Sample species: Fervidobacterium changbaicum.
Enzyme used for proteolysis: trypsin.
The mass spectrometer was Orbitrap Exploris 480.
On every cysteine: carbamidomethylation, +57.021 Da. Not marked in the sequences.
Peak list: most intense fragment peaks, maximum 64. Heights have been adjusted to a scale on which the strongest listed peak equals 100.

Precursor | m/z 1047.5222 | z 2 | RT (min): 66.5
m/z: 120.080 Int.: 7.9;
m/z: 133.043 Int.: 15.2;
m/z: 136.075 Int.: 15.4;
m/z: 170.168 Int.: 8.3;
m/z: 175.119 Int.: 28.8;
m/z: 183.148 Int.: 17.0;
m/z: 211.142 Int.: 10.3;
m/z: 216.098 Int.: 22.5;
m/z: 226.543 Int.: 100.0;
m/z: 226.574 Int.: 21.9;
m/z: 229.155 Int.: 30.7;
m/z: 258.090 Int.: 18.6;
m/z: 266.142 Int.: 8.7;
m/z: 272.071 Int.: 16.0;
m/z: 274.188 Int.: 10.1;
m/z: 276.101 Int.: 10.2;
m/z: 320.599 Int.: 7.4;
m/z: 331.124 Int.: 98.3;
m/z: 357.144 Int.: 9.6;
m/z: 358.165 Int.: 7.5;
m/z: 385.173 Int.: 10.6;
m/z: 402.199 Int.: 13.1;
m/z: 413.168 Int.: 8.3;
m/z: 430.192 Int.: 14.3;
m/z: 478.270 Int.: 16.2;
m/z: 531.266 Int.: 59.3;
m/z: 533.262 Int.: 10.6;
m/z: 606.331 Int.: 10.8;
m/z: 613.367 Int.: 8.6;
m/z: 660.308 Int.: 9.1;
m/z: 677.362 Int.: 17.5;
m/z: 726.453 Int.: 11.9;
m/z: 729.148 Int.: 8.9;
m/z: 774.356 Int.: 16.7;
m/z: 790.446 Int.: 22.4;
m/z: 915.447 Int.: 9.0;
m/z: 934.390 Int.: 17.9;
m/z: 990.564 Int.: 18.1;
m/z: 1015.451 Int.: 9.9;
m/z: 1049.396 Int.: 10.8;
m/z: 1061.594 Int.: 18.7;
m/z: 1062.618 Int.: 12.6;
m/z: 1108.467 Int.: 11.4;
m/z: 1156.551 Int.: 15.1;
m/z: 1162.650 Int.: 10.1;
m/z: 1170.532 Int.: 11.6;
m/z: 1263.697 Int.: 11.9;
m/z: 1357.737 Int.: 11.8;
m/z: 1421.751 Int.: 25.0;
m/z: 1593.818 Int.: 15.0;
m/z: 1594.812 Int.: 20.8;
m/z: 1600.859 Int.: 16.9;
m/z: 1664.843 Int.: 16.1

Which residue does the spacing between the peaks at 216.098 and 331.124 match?
Gap of 115.026 observed, consistent with residue mass 115.027 for aspartate (D).

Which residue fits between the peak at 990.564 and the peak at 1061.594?
The residue matching the gap of 71.030 is alanine (A), residue mass 71.037.

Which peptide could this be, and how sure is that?
* TNDVAGDGTTTATVLAQAM(+15.99)IK (prob. 99%)

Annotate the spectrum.
478.270 is y4; 606.331 is y5 +Q; 677.362 is y6 +A; 790.446 is y7 +L; 990.564 is y9 +TV; 1061.594 is y10 +A; 1162.650 is y11 +T; 1263.697 is y12 +T; 1421.751 is y14 +GT; 1593.818 is y16 +GD; 1664.843 is y17 +A; 216.098 is b2 +TN; 331.124 is b3 +D; 430.192 is b4 +V; 613.367 is y6-CH4SO; 726.453 is y7-CH4SO; 1600.859 is y17-CH4SO; 413.168 is b4-NH3; 402.199 is a4; 1594.812 is y16 M+1

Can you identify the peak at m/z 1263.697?
The m/z 1263.697 peak is y12, meaning the last 12 residues (TTATVLAQAMIK), charge 1+.

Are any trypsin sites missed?
No missed cleavages.

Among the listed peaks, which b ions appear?
b2, b3 and b4.